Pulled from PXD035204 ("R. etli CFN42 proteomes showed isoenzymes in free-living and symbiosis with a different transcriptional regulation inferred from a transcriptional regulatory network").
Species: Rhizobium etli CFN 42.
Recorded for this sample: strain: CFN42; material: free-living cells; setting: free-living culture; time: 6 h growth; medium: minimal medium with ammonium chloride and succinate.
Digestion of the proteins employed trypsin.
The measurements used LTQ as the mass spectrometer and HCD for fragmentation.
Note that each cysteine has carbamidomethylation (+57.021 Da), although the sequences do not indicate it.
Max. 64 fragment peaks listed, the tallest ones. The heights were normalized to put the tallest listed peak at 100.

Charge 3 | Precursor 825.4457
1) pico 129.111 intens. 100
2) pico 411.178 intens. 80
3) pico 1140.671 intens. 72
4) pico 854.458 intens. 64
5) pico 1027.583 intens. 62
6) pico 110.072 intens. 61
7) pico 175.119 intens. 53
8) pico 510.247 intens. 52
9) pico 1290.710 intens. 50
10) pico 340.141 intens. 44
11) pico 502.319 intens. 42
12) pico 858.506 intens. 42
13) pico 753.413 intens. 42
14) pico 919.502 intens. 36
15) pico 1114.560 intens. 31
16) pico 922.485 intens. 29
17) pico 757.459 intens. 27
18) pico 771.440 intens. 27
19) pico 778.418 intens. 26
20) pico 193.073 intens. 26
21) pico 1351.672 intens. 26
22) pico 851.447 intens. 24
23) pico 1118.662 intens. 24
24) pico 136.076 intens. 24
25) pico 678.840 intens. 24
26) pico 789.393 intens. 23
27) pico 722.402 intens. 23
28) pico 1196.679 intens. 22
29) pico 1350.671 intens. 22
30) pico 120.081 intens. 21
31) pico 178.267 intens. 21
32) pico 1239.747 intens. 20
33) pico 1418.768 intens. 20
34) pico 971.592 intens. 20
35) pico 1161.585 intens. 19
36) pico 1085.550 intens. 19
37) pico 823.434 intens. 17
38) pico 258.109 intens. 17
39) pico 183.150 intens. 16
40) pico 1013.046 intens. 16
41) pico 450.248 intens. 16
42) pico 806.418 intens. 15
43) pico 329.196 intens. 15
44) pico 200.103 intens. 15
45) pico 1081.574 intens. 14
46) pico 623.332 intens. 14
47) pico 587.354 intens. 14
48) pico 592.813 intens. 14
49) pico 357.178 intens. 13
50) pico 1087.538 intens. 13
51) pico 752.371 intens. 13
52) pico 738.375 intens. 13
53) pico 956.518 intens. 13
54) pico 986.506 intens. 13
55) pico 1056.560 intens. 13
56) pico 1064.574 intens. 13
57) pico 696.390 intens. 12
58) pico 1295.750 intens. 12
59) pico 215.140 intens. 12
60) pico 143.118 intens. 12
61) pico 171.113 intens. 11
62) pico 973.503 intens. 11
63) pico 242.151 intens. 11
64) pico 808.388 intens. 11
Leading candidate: AAGLHLN(+0.98)GALHQGDFLTGLGILER
Probability correct: 0.95
Molecular formula: C110H176N32O33; Error: +3.0 ppm; Explained intensity: 34%; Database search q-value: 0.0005; Species: Rhizobium etli; Order taken from the database: A1-G3, L6-A9, G13-D14, G18-L19, G20-E23
Assigned peaks:
  110.072 imm. H
  175.119 y1
  1290.710 y12
  858.506 y8
  919.502 b10
  757.459 y7
  778.418 y14^2+
  1118.662 y10
  678.840 b14^2+
  789.393 b9-17
  120.081 imm. F
  1418.768 y13
  971.592 y9
  1013.046 y19^2+
  450.248 b5
  806.418 b9
  200.103 b3
  1081.574 y20^2+
  587.354 y5
  592.813 b12^2+
  357.178 LN(+0.98)GA internal
  752.371 b15^2+
  1056.560 b11
  242.151 AGL internal